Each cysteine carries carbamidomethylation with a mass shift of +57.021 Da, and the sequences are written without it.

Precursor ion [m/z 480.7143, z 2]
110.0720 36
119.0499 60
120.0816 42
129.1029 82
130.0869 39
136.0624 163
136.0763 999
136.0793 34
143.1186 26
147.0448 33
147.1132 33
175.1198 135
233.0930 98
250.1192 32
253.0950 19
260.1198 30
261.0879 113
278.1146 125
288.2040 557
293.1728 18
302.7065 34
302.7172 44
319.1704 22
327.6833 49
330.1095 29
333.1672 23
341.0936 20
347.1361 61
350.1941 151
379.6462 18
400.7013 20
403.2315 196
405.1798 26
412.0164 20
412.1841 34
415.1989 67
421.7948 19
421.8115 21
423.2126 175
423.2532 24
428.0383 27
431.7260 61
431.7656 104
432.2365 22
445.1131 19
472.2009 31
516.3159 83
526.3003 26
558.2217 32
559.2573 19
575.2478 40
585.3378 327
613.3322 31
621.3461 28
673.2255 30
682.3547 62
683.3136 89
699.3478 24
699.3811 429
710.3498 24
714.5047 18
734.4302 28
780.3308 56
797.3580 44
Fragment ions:
175.1198	y1 +R
288.2040	y2 +L
403.2315	y3 +D
516.3159	y4 +L
683.3136	y5 +S[+79.9663]
797.3580	y6 +N
278.1146	b2 +YN
445.1131	b3 +S[+79.9663]
673.2255	b5 +LD
585.3378	y5-98
293.1728	y5-98^2
699.3811	y6-98
780.3308	y6-17
350.1941	y6-98^2
261.0879	b2-17
347.1361	b3-98
575.2478	b5-98
250.1192	a2
431.7260	precursor-98^2
472.2009	precursor-17^2
136.0763	immonium Y
Sequence: YNS[+79.9663]LDLR
Match probability: 99%
PTMs: phosphorylation on S3
Calculated mass: 959.4114 Da
Mass error: +2.8 ppm
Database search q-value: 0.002
Precursor neutral mass: 959.414 Da
Order not shown by the fragments: none

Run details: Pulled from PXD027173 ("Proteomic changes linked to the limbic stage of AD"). The sample material stems from Homo sapiens. Experimental condition: material: brain tissue, perirhinal cortex; clinical group: Alzheimer's disease (Braak stage III-IV); extract: Fe(III)-IMAC phosphopeptide enrichment. Digestion was done with trypsin. Mass spectrometer Q Exactive HF, fragmentation HCD.